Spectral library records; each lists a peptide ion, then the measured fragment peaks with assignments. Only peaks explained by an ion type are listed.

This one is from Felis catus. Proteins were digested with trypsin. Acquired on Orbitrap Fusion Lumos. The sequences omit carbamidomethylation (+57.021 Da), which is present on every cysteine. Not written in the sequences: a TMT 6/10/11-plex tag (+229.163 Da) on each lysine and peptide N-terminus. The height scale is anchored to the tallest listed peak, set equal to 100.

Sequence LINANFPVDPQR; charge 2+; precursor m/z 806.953
120.080 7 immonium F
175.118 18 y(1)
226.118 5 internal-PQ
230.170 34 whole tag
312.155 3 internal-PVD
315.259 14 a(1)
343.254 22 b(1)
382.219 4 y(3)-H2O
383.203 9 y(3)-NH3
400.230 100 y(3)
456.337 10 b(2)
570.381 9 b(3)
613.425 2 a(4)
641.417 8 b(4)
694.351 2 y(6)-NH3
711.377 4 y(6)
755.461 15 b(5)
858.440 2 y(7)
874.534 4 a(6)
902.529 9 b(6)
1213.675 9 b(9)
How sure: 0.99

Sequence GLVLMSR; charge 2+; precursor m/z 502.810
104.052 14 immonium M
112.087 7 immonium R-NH3
158.092 14 y(1)-NH3
175.119 46 y(1)
230.170 49 whole tag
244.139 4 y(2)-H2O
245.124 23 y(2)-NH3
262.150 9 y(2)
287.191 16 b(1)
372.281 14 a(2)
376.165 11 y(3)-NH3
400.275 39 b(2)
471.348 7 a(3)
489.251 7 y(4)-NH3
493.804 43 precursor-H2O(2+)
499.344 81 b(3)
506.276 10 y(4)
584.433 11 a(4)
605.344 12 y(5)
612.428 100 b(4)
718.426 13 y(6)
743.468 45 b(5)
830.497 13 b(6)
How sure: 0.99